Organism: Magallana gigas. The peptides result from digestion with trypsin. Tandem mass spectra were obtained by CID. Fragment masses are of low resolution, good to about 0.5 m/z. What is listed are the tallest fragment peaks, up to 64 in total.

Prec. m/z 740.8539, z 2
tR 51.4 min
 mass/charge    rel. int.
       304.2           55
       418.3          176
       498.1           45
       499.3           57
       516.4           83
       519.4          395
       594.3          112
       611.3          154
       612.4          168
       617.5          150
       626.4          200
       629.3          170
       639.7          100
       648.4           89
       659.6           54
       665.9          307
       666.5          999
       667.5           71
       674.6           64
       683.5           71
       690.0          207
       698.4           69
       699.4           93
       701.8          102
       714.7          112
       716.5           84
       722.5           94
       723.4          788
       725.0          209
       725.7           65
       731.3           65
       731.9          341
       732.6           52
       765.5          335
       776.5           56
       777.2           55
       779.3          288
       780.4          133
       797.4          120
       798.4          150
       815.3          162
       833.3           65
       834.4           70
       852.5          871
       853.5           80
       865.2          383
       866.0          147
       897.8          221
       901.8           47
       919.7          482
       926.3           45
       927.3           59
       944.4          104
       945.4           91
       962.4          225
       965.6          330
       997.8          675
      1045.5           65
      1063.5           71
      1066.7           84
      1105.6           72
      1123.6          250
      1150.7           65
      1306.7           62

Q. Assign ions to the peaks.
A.
| m/z | ion |
|---|---|
| 304.2 | y2 |
| 418.3 | y3 |
| 499.3 | b5-NH3 |
| 516.4 | b5 |
| 519.4 | y4 |
| 611.3 | b6-H2O |
| 612.4 | b6-NH3 |
| 617.5 | y11-H2O(2+) |
| 626.4 | y11(2+) |
| 629.3 | b6 |
| 648.4 | y5-H2O |
| 666.5 | y5 |
| 667.5 | y5 13C |
| 683.5 | y12(2+) |
| 698.4 | b7-H2O |
| 699.4 | b7-NH3 |
| 716.5 | b7 |
| 731.9 | precursor-H2O(2+) |
| 765.5 | y6 |
| 797.4 | b8-H2O |
| 798.4 | b8-NH3 |
| 815.3 | b8 |
| 852.5 | y7 |
| 853.5 | y7 13C |
| 944.4 | b9-H2O |
| 965.6 | y8 |
| 1045.5 | b10-H2O |
| 1063.5 | b10 |
| 1066.7 | y9 |
| 1105.6 | y10-H2O |
| 1123.6 | y10 |
| 1306.7 | b12 |

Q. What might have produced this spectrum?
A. DNQGTLSVFTNER (confidence 0.99)

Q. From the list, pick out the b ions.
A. b5, b6, b7, b8, b10 and b12.

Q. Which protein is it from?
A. Aminomethyltransferase (A0A8W8M088), residues 109 to 121; number of other genes with the same peptide: 1.